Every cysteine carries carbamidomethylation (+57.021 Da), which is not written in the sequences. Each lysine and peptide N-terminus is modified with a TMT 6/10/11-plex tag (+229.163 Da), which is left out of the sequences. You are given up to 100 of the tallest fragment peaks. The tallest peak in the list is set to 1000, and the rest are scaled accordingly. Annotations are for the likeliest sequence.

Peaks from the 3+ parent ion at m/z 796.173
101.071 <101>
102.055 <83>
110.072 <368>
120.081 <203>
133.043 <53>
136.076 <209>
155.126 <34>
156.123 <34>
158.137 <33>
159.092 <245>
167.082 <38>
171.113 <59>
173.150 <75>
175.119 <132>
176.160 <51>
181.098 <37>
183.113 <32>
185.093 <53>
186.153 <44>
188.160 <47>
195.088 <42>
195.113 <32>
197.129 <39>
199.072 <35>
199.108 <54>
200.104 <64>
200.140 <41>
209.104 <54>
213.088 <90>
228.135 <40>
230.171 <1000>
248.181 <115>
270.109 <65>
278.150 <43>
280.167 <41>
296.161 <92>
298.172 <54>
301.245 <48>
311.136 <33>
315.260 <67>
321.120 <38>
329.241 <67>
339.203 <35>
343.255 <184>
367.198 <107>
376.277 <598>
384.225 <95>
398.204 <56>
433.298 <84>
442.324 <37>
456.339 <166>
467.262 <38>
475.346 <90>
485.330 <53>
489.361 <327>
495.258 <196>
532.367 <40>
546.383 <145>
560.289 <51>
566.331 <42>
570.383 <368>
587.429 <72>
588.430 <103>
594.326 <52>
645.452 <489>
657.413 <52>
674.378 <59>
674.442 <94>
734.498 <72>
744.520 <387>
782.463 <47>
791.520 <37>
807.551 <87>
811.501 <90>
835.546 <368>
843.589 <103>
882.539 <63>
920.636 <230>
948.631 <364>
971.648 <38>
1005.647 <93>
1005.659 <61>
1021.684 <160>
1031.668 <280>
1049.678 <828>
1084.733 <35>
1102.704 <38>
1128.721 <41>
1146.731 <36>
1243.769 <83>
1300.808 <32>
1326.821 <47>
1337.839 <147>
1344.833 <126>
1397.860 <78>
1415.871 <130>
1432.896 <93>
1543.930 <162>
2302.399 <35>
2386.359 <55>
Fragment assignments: 376.277 [y(1) +K]; 489.361 [y(2) +L]; 588.430 [y(3) +V]; 645.452 [y(4) +G]; 744.520 [y(5) +V]; 843.589 [y(6) +V]; 971.648 [y(7) +Q]; 1337.839 [y(11)]; 587.429 [b(1) +K]; 734.498 [b(2) +F]; 835.546 [b(3) +T]; 948.631 [b(4) +I]; 1049.678 [b(5) +T]; 1146.731 [b(6) +P]; 1344.833 [b(8) +PT]; 1415.871 [b(9) +A]; 1543.930 [b(10) +Q]; 1031.668 [b(5)-H2O]; 1128.721 [b(6)-H2O]; 1326.821 [b(8)-H2O]; 1397.860 [b(9)-H2O]; 807.551 [a(3)]; 920.636 [a(4)]; 1021.684 [a(5)]; 171.113 [int TP-CO]; 181.098 [int TP-H2O]; 195.113 [int PP]; 199.108 [int TP]; 200.104 [int AQ]; 200.140 [int QV-CO]; 228.135 [int QV]; 278.150 [int TPP-H2O]; 296.161 [int TPP]; 367.198 [int PPTA]; 384.225 [int QVVG]; 398.204 [int PTAQ]; 495.258 [int PPTAQ]; 594.326 [int PPTAQV]; 101.071 [Imm-Q]; 120.081 [Imm-F]; 230.171 [intact tag]
Plausible peptides:
  KFTITPPTAQVVGVLK [confident, 99%]
Calculated mass: 2385.4968 Da | Cleavages seen: 14 of 15 | Source protein: F-actin-capping protein subunit alpha-1 (CAPZA1, P52907) | Neutral mass: 2385.497 Da | Termini: one end was not made by the enzyme | Order not fixed by the main ion series: P7-T8

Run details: The sample under study is from Homo sapiens. Human iPSC-derived alveolar epithelial type 2 cells (iAEC2s) engineered with a doxycycline-inducible oncogenic KRAS G12D cassette were used to model the earliest events of lung adenocarcinoma initiation. Dox-exposed and vehicle-exposed cells were compared by TMT-labelled deep proteomics and phosphoproteomics; all eight samples were pooled in one TMT set, so every run holds both conditions. Proteins were cut into peptides with trypsin. The peptides were measured on Q Exactive HF-X. Peaks come from MaxQuant's processed lists, in which most multiply charged fragments are given as 1+.